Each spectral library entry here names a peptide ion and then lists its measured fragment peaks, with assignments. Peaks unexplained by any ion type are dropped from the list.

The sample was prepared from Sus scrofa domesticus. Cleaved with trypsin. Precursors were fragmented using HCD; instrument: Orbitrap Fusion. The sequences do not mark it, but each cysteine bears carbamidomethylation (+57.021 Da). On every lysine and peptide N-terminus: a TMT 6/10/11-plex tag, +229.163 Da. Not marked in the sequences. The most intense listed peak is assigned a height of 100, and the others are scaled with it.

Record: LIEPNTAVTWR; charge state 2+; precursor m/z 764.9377
159.091   11 [immonium W]; 175.119   23 [y1+]; 230.170   100 [cleaved tag]; 315.259   21 [a1+]
343.254   39 [b1+]; 344.171   6 [y2-NH3+]; 428.343   6 [a2+]; 456.338   18 [b2+]
557.386   7 [a3+]; 585.380   31 [b3+]; 897.523   6 [b6+]; 944.493   42 [y8+]
968.560   11 [b7+]; 1073.536   14 [y9+]; 1186.618   16 [y10+]
Confidence in the match: firm

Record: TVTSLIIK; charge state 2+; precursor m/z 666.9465
230.169   100 [cleaved tag]; 303.222   9 [a1+]; 331.217   39 [b1+]; 376.275   72 [y1+]
430.286   19 [b2+]; 489.359   34 [y2+]; 531.333   14 [b3+]; 602.442   16 [y3+]
618.364   25 [b4+]; 713.439   10 [b5-H2O+]; 731.448   30 [b5+]; 802.558   12 [y5+]
844.532   30 [b6+]; 903.604   17 [y6+]; 957.616   16 [b7+]; 1002.668   12 [y7+]
Confidence in the match: firm

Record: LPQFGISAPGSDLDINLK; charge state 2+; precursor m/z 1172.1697
226.118   19 [internal APG]; 230.170   100 [cleaved tag]; 315.259   31 [a1+]; 343.254   45 [b1+]
376.275   39 [y1+]; 430.209   8 [internal PQFG]; 489.359   14 [y2+]; 568.361   7 [b3+]
603.402   12 [y3+]; 687.435   6 [a4+]; 715.434   6 [b4+]; 716.486   18 [y4+]
772.452   15 [b5+]; 885.539   8 [b6+]; 944.593   7 [y6+]; 972.570   8 [b7+]
1300.727   11 [y10+]
Confidence in the match: firm

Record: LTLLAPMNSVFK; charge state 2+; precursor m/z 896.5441
120.081   24 [immonium F]; 230.170   100 [cleaved tag]; 315.259   20 [a1+]; 343.254   33 [b1+]
376.275   46 [y1+]; 444.301   24 [b2+]; 523.343   20 [y2+]; 529.391   8 [a3+]
557.385   37 [b3+]; 642.473   5 [a4+]; 670.468   42 [b4+]; 709.441   5 [y4+]
741.504   31 [b5+]; 823.482   8 [y5+]; 1051.574   39 [y7+]; 1122.613   15 [y8+]
Confidence in the match: firm